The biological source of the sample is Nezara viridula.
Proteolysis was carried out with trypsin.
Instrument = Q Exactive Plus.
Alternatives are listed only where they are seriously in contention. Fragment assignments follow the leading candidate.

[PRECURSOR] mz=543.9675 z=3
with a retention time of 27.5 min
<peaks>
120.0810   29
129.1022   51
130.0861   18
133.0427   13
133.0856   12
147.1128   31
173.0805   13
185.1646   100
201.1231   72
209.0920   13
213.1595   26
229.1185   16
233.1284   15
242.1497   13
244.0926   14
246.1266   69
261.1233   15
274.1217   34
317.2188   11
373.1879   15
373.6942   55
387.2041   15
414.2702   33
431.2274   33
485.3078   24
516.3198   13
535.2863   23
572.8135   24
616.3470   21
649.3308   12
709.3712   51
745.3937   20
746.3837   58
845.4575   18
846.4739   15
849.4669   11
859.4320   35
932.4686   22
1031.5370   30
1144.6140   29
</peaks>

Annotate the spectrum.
[(129.1022, "y1-H2O"), (130.0861, "y1-NH3"), (133.0427, "immonium C(cam)"), (147.1128, "y1"), (185.1646, "a2"), (201.1231, "y2-NH3"), (213.1595, "b2"), (317.2188, "y3"), (373.1879, "b3"), (387.2041, "int. C[Carbamidomethyl]II"), (572.8135, "y10²⁺"), (709.3712, "y12²⁺"), (932.4686, "y8"), (1031.5370, "y9"), (1144.6140, "y10")]

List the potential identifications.
LVC[Carbamidomethyl]IIVENKEDVAK (99%)
Likely interfering peptide: DLNEMAPGLK (2+, m/z 544.28): b2 229.1185, y4 414.2702, y5 485.3078, y6 616.3470, y7 745.3937, y8 859.4320